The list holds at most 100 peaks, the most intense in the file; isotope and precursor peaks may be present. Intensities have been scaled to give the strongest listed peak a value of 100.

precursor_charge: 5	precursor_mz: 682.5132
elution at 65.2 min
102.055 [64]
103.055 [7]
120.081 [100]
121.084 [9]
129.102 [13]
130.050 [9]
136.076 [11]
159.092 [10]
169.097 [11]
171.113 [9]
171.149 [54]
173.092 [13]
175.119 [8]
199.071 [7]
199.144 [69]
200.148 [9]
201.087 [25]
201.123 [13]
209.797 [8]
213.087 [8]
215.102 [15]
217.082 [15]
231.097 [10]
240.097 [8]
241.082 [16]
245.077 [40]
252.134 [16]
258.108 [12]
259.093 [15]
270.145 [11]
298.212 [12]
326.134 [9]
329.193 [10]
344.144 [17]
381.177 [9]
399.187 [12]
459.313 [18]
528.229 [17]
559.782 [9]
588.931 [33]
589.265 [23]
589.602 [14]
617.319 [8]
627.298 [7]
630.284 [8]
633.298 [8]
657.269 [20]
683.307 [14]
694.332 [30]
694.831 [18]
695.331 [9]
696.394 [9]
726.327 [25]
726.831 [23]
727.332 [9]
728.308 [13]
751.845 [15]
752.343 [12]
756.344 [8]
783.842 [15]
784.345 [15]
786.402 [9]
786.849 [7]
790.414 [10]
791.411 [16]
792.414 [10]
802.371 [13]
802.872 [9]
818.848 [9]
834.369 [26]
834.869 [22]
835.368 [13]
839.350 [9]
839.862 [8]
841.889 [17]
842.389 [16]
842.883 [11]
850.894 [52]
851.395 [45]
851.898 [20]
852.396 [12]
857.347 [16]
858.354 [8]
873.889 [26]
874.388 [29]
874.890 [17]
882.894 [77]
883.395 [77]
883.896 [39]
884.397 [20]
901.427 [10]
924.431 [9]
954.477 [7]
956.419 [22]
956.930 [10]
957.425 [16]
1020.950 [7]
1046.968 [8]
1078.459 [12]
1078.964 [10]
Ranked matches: {"VVVPATEEEAEVDEFPTDGEM[+15.9949]SAQEEDRRK": "99%"}
Elemental formula: C141H222N38O58S
Calculated mass: 3407.5311 Da
Stretches of unproven order: P4-E7, A10-V12, G19-E20, S22-D27, R28-K30
Assigned peaks: [(102.055, "E immonium"), (120.081, "F immonium"), (121.084, "F immonium iso1"), (129.102, "y1-H2O"), (171.149, "a2"), (199.144, "b2"), (200.148, "b2 iso1"), (252.134, "internal-PAT-H2O"), (270.145, "internal-PAT"), (298.212, "b3"), (326.134, "internal-EVD-H2O"), (344.144, "internal-EVD"), (399.187, "internal-PATE"), (459.313, "y3"), (528.229, "internal-PATEE"), (559.782, "y9++"), (588.931, "y15+++"), (589.265, "y15+++ iso1"), (589.602, "y15+++ iso2"), (633.298, "y10++"), (657.269, "internal-PATEEE"), (694.332, "y12-CH4SO++"), (694.831, "y12-CH4SO++ iso1"), (695.331, "y12-CH4SO++ iso2"), (696.394, "b7"), (726.327, "y12++"), (726.831, "y12++ iso1"), (727.332, "y12++ iso2"), (751.845, "y13-CH4SO++"), (752.343, "y13-CH4SO++ iso1"), (783.842, "y13++"), (784.345, "y13++ iso1"), (802.371, "y14-CH4SO++"), (802.872, "y14-CH4SO++ iso1"), (834.369, "y14++"), (834.869, "y14++ iso1"), (835.368, "y14++ iso2"), (850.894, "y15-CH4SO++"), (851.395, "y15-CH4SO++ iso1"), (851.898, "y15-CH4SO++ iso2"), (852.396, "y15-CH4SO++ iso3"), (873.889, "y15-H2O++"), (874.388, "y15-H2O++ iso1"), (874.890, "y15-H2O++ iso2"), (882.894, "y15++"), (883.395, "y15++ iso1"), (883.896, "y15++ iso2"), (884.397, "y15++ iso3"), (924.431, "y16-CH4SO++"), (954.477, "b9"), (956.419, "y16++"), (956.930, "y16++ iso1"), (957.425, "y16++ iso2"), (1020.950, "y17++"), (1078.459, "y18++"), (1078.964, "y18++ iso1")]

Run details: Material from Homo sapiens was analysed. Experimental condition: material: T lymphocyte nuclei; extract: TiO2 phosphopeptide enrichment; silac mix: resting vs IL-2 stimulated 5 min. The protease here was trypsin. MS2 fragmentation method: HCD.